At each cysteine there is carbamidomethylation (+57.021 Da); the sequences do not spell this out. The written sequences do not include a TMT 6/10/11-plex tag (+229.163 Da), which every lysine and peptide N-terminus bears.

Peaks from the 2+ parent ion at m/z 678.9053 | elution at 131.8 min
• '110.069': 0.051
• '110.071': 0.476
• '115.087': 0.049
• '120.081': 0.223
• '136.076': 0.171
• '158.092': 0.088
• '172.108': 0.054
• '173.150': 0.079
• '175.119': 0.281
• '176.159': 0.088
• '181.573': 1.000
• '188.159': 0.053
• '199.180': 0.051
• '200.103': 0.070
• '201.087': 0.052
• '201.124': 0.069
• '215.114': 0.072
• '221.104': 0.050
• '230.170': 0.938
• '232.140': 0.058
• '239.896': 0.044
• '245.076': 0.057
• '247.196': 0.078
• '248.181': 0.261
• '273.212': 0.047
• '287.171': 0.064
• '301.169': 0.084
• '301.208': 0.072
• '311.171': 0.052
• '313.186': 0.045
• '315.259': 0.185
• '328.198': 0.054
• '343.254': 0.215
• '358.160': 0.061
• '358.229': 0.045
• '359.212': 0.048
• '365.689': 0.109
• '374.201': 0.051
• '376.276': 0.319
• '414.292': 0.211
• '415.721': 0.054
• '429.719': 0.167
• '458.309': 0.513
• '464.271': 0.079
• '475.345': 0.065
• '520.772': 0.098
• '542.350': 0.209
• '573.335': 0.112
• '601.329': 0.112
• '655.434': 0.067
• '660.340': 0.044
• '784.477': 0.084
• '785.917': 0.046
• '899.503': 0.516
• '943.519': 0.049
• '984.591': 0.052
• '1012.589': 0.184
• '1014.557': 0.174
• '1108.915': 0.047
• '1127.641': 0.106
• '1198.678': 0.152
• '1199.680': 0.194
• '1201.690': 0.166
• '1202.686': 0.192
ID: LAQLEDLIGR - high, 99%
Chemical formula: C57[13C]4H106N15[15N]O18 | Monoisotopic mass: 1355.7976 Da | Intensity explained: 44% | Backbone bonds with an ion: 9 of 9 | Species: Mus musculus | Neutral mass: 1355.796 Da
Fragment annotation: 230.170 is whole tag; 899.503 is b6; 458.309 is y4; 175.119 is y1; 343.254 is b1; 414.292 is b2; 542.350 is b3; 315.259 is a1; 1012.589 is b7; 1014.557 is y9; 573.335 is y5; 158.092 is y1-NH3; 784.477 is b5; 215.114 is y2-NH3; 655.434 is b4; 287.171 is y5^2; 358.160 is internal-LED; 232.140 is y2; 328.198 is y3-NH3; 984.591 is a7; 943.519 is y8; 313.186 is internal-AQL

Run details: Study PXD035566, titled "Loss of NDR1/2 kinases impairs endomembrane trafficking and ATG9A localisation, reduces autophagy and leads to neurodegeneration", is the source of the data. The sample analysed here came from Mus musculus. Sample conditions: strain: C57BL/6J background; material: hippocampus; time: postnatal day 20; extract: total proteome (phospho-enrichment flow-through), high-pH reversed-phase fraction; tmt mix: 5 control and 5 Ndr1/2 double knockout hippocampi; fraction: high-pH fraction 4. Proteins were cut into peptides with trypsin. Recorded with HCD fragmentation (instrument: Orbitrap Eclipse).